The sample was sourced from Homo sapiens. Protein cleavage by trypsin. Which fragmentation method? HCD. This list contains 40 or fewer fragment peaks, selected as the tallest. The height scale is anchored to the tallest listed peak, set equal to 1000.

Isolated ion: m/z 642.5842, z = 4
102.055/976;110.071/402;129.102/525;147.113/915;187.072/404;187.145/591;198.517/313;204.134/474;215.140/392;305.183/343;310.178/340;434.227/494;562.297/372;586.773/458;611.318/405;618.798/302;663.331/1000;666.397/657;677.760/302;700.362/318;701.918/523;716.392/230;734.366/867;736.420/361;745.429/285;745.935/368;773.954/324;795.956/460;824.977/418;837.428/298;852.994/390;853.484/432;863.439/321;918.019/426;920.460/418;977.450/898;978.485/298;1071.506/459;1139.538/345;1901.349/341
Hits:
  RPLPFAPRPAVEASTGGEATQETGK: 90%
Calculated monoisotopic mass: 2566.3140 Da
Explained intensity: 45%
Protein: 182 kDa tankyrase-1-binding protein (TNKS1BP1, Q9C0C2)
Neutral mass: 2566.308 Da
Residues the ladder does not order: R1-E12, A13-S14, G16-E18, T20-Q21
Marked peaks: immonium E at 102.055, y1-H2O at 129.102, y1 at 147.113, y2 at 204.134, y3 at 305.183, y4 at 434.227, y13(2+) at 618.798, y6 at 663.331, y7 at 734.366, b14-H2O(2+) at 736.420, b14(2+) at 745.429, b14(2+) 13C at 745.935, b15(2+) at 795.956, y10 at 977.450